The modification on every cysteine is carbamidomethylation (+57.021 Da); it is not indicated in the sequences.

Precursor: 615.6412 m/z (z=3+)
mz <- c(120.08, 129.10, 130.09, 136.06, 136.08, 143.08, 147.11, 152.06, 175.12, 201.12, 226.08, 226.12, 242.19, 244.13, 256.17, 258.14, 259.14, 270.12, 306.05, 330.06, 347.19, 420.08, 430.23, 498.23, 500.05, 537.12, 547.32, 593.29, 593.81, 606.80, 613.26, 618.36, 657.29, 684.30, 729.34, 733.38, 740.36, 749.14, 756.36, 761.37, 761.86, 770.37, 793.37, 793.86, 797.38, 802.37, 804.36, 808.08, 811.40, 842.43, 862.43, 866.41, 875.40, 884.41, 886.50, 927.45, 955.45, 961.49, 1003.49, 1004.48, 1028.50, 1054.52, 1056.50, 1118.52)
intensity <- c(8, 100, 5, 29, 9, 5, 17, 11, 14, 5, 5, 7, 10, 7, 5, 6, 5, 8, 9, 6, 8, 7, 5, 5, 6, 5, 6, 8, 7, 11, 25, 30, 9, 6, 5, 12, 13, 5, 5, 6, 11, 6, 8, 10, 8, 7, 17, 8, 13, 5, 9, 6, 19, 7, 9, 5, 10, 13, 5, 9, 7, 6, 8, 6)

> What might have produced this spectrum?
LKQEDIDKAFYM(+15.99)AEK (0.99)

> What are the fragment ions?
y1 +K = 147.11; y3 +AE = 347.19; y5 +YM(+15.99) = 657.29; y6 +F = 804.36; y7 +A = 875.40; y8 +K = 1003.49; y9 +D = 1118.52; y13++ = 802.37; b2 +LK = 242.19; b7 = 842.43; y1-H2O = 129.10; y1-NH3 = 130.09; y2-H2O = 258.14; y4-CH4SO = 430.23; y5-CH4SO = 593.29; y6-CH4SO = 740.36; y7-CH4SO = 811.40; y9-CH4SO = 1054.52; y12-H2O++ = 729.34; y13-CH4SO++ = 770.37; y13-H2O++ = 793.37; y13-NH3++ = 793.86; imm. F = 120.08; imm. Y = 136.08

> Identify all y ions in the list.
y1, y3, y5, y6, y7, y8, y9 and y13.

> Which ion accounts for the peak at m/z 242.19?
Ion b2 is the peak at m/z 242.19: the first 2 residues (LK), charge 1+.

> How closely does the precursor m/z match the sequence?
Error in ppm: -0.4 (calculated m/z 615.6415).

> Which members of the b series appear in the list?
b2 and b7.